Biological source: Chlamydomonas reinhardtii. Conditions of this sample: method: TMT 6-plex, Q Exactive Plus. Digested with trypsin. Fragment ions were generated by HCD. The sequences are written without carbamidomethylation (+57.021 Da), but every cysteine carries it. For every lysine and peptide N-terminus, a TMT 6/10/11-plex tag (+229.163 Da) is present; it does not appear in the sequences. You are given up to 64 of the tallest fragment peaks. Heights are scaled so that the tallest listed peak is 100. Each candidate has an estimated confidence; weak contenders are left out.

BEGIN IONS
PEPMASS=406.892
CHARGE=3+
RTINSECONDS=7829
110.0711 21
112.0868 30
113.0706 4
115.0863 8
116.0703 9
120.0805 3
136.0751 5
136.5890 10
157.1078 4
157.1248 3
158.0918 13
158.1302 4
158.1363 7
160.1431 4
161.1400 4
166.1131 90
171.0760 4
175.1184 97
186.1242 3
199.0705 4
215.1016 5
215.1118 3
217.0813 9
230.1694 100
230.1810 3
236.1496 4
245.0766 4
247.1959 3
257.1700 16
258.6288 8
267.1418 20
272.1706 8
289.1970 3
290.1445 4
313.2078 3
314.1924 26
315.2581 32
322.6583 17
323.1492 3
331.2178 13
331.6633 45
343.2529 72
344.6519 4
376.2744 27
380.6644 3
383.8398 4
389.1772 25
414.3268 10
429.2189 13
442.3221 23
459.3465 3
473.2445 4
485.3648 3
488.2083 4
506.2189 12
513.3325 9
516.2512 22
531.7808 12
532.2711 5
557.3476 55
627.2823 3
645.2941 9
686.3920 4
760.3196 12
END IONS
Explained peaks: [(175.1184, "y1 +R"), (331.2178, "y2 +R"), (166.1131, "y2²⁺"), (267.1418, "y4²⁺ +SD"), (331.6633, "y5²⁺ +E"), (389.1772, "y6²⁺ +D"), (343.2529, "b1 +L"), (442.3221, "b2 +V"), (557.3476, "b3 +D"), (686.3920, "b4 +E"), (157.1078, "y1-H2O"), (158.0918, "y1-NH3"), (313.2078, "y2-H2O"), (314.1924, "y2-NH3"), (429.2189, "y3-NH3"), (215.1118, "y3-NH3²⁺"), (516.2512, "y4-NH3"), (258.6288, "y4-NH3²⁺"), (645.2941, "y5-NH3"), (322.6583, "y5-H2O²⁺"), (323.1492, "y5-NH3²⁺"), (760.3196, "y6-NH3"), (380.6644, "y6-NH3²⁺"), (315.2581, "a1"), (414.3268, "a2"), (199.0705, "int(ES-H2O)"), (215.1016, "int(VD)"), (217.0813, "int(ES)"), (245.0766, "int(DE)"), (488.2083, "int(ESDR)"), (112.0868, "imm(R-NH3)"), (230.1694, "cleaved tag")]
Putative IDs: {"LVDESDRR": "very high, 99%"}
Molecular formula: C47[13C]4H88N15[15N]O18; Matched intensity: 78%; Observed mass: 1217.654 Da